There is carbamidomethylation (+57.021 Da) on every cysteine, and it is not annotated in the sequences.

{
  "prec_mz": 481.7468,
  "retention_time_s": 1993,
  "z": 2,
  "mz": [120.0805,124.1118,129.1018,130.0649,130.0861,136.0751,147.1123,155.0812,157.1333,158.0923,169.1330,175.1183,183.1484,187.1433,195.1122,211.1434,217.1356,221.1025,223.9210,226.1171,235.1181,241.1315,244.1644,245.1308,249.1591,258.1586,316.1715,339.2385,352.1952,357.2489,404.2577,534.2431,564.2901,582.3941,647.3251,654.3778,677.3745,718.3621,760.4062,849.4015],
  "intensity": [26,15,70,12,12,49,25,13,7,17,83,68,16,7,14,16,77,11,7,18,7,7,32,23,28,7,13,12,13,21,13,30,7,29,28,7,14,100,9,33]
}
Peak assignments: 175.1183 (y1), 534.2431 (y4), 647.3251 (y5), 718.3621 (y6), 849.4015 (y7), 245.1308 (b2), 316.1715 (b3), 158.0923 (y1-NH3), 217.1356 (a2)
Putative IDs:
1. IMALCQAR [near certain]
Modified residues: only the fixed ones; Calculated mass: 961.4837 Da; Precursor mass error: -4.9 ppm; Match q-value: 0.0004; From protein: Translation factor Guf1, mitochondrial (Guf1, Q8C3X4); Residues: 470-477; Observed mass: 961.479 Da; Residues whose order the peaks leave open: C5-A7

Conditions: The origin of the sample is Mus musculus. Recorded for this sample: material: male germ cells; fraction: fraction 5. The peptides come from proteins digested with trypsin. Fragmentation was carried out by HCD, with Q Exactive HF as the instrument.